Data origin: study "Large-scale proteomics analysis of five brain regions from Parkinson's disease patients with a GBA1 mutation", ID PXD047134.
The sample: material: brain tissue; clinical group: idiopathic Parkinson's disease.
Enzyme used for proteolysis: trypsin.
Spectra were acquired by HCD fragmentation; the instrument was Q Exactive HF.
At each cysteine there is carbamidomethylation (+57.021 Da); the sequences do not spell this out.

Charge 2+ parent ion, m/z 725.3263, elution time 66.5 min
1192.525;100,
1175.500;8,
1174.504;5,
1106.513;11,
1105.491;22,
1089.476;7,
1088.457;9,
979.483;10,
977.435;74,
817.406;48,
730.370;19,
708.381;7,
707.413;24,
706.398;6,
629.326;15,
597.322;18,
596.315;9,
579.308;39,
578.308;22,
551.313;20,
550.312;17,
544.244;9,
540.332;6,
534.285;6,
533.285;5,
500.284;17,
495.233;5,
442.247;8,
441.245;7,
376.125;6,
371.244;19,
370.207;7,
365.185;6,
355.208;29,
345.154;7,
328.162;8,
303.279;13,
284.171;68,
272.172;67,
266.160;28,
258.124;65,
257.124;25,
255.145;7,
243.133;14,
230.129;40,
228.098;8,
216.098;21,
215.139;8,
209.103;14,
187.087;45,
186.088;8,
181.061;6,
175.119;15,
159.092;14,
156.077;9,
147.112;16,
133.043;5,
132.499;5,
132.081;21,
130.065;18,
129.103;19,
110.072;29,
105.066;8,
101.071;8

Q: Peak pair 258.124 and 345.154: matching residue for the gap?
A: Observed 87.030, residue mass 87.032, matched to serine (S).

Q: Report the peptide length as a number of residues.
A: 12 residues in total.

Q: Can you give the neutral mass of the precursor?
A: 1448.638 Da [(m/z − 1.00728) × 2].

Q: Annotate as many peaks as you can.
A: [(175.12, "y1"), (272.17, "y2"), (371.24, "y3"), (500.28, "y4"), (629.33, "y5"), (730.37, "y6"), (817.41, "y7"), (977.44, "y8"), (1105.49, "y9"), (1192.53, "y10"), (258.12, "b2"), (345.15, "b3"), (255.15, "y2-NH3"), (1088.46, "y9-NH3"), (544.24, "y9-H2O++"), (1174.50, "y10-H2O"), (1175.50, "y10-NH3"), (230.13, "a2"), (216.10, "internal-SQ"), (376.13, "internal-SQC"), (101.07, "immonium Q"), (133.04, "immonium C(cam)"), (159.09, "immonium W")]

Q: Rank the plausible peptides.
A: AWSQCSTEEVPR
P(correct): 99%